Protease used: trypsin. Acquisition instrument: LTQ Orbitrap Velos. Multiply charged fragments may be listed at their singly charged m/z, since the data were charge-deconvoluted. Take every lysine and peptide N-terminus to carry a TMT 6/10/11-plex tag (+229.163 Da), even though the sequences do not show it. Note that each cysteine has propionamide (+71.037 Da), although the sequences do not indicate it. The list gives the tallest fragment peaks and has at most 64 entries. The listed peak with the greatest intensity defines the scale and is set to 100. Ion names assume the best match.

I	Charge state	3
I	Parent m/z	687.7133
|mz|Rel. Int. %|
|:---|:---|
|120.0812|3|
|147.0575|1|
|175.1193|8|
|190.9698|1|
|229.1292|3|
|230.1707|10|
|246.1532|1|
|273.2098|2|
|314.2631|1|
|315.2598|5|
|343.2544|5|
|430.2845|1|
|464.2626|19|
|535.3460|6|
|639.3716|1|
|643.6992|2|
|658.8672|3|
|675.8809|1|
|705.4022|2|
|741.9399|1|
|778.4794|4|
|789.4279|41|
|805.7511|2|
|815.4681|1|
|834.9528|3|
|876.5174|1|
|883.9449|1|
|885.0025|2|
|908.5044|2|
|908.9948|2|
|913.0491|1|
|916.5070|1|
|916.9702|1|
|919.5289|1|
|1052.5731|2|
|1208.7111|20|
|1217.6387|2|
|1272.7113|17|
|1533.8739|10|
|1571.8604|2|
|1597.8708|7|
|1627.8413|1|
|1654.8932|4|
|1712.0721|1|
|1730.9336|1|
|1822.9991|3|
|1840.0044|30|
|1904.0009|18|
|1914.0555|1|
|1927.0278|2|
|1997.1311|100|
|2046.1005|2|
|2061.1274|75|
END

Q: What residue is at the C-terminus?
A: Arginine, written R.

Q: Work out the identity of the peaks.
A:
y1: 175.1193
y2: 246.1532
y4: 464.2626
y7: 789.4279
y11: 1571.8604
b1: 343.2544
b6: 1272.7113
b9: 1597.8708
b10++: 834.9528
b11++: 908.5044
y2-NH3: 229.1292
y12-CH4SO: 1654.8932
b6-CH4SO: 1208.7111
b9-CH4SO: 1533.8739
a1: 315.2598
precursor: 2061.1274
immonium F: 120.0812
intact tag: 230.1707

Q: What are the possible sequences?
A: LM[+15.9949]YFKDPLDAFAR
Match probability: 0.99
Close rivals: nothing close

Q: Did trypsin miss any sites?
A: Total missed: 1 (after K5).

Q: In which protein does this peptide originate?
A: ArfGAP with dual PH domains 1 (Adap1, E9PY16), residues 282 to 294.

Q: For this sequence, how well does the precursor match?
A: Calculation gives m/z 687.7130, hence an error of +0.5 ppm.

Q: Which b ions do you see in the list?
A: b1, b6, b9, b10 and b11.